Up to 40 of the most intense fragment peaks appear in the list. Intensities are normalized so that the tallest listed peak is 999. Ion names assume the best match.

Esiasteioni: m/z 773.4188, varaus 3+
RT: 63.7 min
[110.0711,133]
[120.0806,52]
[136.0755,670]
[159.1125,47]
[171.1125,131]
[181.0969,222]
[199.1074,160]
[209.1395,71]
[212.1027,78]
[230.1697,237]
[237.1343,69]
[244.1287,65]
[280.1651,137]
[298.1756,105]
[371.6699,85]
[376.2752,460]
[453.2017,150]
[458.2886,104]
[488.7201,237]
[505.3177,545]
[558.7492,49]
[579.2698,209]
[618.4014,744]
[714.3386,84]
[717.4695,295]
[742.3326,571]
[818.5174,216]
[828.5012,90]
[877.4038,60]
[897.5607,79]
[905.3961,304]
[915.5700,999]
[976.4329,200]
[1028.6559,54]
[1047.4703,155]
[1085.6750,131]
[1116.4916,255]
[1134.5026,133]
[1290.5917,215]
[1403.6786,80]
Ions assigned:
| m/z | ion |
|---|---|
| 110.0711 | immonium H |
| 136.0755 | immonium Y |
| 171.1125 | internal GL |
| 181.0969 | internal PT-H2O |
| 199.1074 | internal PT |
| 209.1395 | a2 |
| 212.1027 | internal GGP |
| 230.1697 | cleaved tag |
| 237.1343 | b2 |
| 244.1287 | internal SVG |
| 280.1651 | internal PTV-H2O |
| 298.1756 | internal PTV |
| 371.6699 | b7(2+) |
| 376.2752 | y1 |
| 453.2017 | b8(2+) |
| 458.2886 | y6(2+) |
| 488.7201 | b9(2+) |
| 505.3177 | y2 |
| 558.7492 | b11-H2O(2+) |
| 579.2698 | b6 |
| 618.4014 | y3 |
| 714.3386 | a7 |
| 717.4695 | y4 |
| 742.3326 | b7 |
| 818.5174 | y5 |
| 877.4038 | a8 |
| 897.5607 | y6-H2O |
| 905.3961 | b8 |
| 915.5700 | y6 |
| 976.4329 | b9 |
| 1028.6559 | y7 |
| 1047.4703 | b10 |
| 1085.6750 | y8 |
| 1116.4916 | b11-H2O |
| 1134.5026 | b11 |
| 1290.5917 | b13 |
| 1403.6786 | b14 |
Candidate: HVGGPMYYAASVGLPTVLEK(tmt)
Confidence in the match: 99%
Mods: a TMT 6/10/11-plex tag on K20
Precursor error: +0.1 ppm
Share of listed intensity explained: 98%
From protein: Peroxisomal bifunctional enzyme (Ehhadh, Q9DBM2)
Measured neutral mass: 2317.235 Da

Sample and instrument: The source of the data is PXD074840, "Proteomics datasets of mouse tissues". Sample source (organism): Mus musculus. Sample conditions: strain: C57BL/6N; sex: male and female mixed in TMT set. Digestion: trypsin. Setup: Orbitrap Exploris 240, HCD.